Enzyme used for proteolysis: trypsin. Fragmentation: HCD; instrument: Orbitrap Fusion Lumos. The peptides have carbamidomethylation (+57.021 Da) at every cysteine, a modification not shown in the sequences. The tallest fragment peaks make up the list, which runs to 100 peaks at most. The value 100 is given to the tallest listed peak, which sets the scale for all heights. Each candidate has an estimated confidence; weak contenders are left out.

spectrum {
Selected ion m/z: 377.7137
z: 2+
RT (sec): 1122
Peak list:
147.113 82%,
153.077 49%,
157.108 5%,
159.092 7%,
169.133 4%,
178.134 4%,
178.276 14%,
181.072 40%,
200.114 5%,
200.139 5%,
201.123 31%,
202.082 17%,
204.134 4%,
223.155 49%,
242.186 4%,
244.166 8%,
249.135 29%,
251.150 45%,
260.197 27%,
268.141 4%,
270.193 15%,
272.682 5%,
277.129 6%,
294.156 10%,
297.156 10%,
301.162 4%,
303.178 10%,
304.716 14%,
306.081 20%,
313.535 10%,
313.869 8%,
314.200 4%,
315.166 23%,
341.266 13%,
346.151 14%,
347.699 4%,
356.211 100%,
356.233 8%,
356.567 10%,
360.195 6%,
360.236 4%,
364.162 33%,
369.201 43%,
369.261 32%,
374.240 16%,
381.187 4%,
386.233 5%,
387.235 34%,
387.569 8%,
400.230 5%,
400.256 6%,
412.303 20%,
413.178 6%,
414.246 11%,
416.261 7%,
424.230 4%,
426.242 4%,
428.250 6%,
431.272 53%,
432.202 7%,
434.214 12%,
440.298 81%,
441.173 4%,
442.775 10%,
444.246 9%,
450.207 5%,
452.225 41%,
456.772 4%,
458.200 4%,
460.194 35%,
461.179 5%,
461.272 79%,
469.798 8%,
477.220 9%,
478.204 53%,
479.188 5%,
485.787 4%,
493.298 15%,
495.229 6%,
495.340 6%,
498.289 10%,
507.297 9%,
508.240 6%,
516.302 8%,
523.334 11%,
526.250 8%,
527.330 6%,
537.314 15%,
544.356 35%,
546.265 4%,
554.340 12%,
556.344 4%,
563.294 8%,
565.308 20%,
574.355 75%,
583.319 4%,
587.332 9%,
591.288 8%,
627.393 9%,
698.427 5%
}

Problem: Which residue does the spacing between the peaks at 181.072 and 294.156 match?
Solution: The gap is 113.084, which matches leucine or isoleucine (L/I), residue mass 113.084.

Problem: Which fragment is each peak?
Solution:
147.113  y1+ +K
204.134  y2+ +G
374.240  y4+ +IG
461.272  y5+ +S
574.355  y6+ +I
181.072  b1+ +[Carbamyl]-H
294.156  b2+ +I
381.187  b3+ +S
444.246  y5-NH3+
556.344  y6-H2O+
153.077  a1+
369.201  prec-NH3++
315.166  int. SIGG

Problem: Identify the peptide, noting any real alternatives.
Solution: [Carbamyl]-HISIGGK (fairly confident)

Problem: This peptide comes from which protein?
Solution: Hepatocyte growth factor receptor (MET, P08581, Homo sapiens), residues 689 to 695 (other genes whose proteins hold it: 1).

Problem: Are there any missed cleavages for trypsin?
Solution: Missed cleavages: none.